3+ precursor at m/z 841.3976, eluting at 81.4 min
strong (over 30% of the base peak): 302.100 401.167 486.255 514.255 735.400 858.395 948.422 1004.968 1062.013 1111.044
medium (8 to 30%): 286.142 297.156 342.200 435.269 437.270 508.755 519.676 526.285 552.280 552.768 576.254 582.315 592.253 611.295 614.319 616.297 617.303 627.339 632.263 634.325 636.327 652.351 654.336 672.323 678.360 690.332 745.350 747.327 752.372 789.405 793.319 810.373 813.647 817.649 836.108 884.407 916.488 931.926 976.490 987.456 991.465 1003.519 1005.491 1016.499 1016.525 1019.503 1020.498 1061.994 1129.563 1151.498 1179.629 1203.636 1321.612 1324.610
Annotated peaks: 401.167 b4, 948.422 y16²⁺, 1004.968 y17²⁺, 514.255 b5, 1111.044 y19²⁺, 302.100 b3, 486.255 a5, 745.350 y13-H2O²⁺, 1151.498 y9, 616.297 y4-NH3, 627.339 b6, 991.465 y8, 286.142 internal-GEV, 1321.612 y11, 576.254 y9²⁺
Top candidate: DGEVLIEMQSVGIC[+57.0215]GSDVHYWK (prob. 0.60) / DGEVLLEMQSVGIC[+57.0215]GSDVHYWK (prob. 0.30)
I/L variants: identical fragment masses.

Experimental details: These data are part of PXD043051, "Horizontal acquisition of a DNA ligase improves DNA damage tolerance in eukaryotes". The sample was prepared from Adineta vaga. Sample conditions: material: whole animal soluble protein extract. Enzyme: trypsin. Spectrometer: timsTOF Pro.